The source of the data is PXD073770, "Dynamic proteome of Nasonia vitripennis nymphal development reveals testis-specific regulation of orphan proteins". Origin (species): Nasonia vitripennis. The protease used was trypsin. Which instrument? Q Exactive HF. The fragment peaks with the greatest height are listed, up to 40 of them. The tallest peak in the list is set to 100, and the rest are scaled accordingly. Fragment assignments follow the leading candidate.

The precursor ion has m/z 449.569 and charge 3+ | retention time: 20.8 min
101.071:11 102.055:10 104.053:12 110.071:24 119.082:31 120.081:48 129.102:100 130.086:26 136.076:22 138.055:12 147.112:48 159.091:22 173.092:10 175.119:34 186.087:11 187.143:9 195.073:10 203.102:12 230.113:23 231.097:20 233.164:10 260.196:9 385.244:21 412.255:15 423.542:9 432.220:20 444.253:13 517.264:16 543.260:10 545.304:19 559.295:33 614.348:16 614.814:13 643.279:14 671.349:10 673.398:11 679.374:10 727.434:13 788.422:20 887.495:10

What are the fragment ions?
mz,ion
175.119,y_1 +R
432.220,y_3 +QE
545.304,y_4 +L
673.398,y_5 +K
788.422,y_6 +D
887.495,y_7 +V
444.253,y_7++
559.295,y_9++ +TE
230.113,b_2 +TQ
614.814,y_10-NH3++
101.071,imm. Q
102.055,imm. E

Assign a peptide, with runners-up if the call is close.
1) TQTEVDKLQER, probability 99%

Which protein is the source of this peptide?
Trichohyalin (100123358, A0A7M7IVG6), residues 901 to 911.

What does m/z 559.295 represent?
That peak, m/z 559.295, is y_9++: the last 9 residues (TEVDKLQER), charge 2+.

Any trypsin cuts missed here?
After K7; 1 in total.